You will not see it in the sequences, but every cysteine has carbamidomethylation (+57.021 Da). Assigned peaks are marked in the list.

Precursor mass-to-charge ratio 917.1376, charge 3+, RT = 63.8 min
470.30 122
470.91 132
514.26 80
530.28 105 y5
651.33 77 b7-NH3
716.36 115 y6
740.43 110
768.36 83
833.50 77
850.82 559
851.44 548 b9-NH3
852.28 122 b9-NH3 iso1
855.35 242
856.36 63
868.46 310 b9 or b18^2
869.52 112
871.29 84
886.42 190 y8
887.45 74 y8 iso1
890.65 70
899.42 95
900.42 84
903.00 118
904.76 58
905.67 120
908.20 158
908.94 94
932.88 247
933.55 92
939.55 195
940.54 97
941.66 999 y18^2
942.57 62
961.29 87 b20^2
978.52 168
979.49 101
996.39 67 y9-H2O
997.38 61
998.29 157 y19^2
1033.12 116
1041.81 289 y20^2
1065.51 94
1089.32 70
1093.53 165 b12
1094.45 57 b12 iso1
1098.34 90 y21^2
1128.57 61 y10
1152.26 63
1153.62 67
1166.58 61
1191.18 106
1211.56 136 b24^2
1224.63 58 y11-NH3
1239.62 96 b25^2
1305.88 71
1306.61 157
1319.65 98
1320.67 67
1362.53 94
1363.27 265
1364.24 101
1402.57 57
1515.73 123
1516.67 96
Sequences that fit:
* ANAIGQISLPAGSQAEINQGLWNSGPR, 0.90
Formula: C118H189N37O39
Calculated mass: 2748.3943 Da
Backbone bonds with an ion: 12 of 26
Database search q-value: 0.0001
Residues whose order the peaks leave open: A1-Q6, P10-G12, S13-I17, N18-Q19, N23-S24, P26-R27

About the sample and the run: The origin of the sample is Mus musculus. Sample conditions: strain: C57BL/6; material: brain cortex. Digested with trypsin. Instrument used: Orbitrap Fusion Lumos. Fragmentation used: CID. Expect fragment mass errors of up to 0.5 m/z.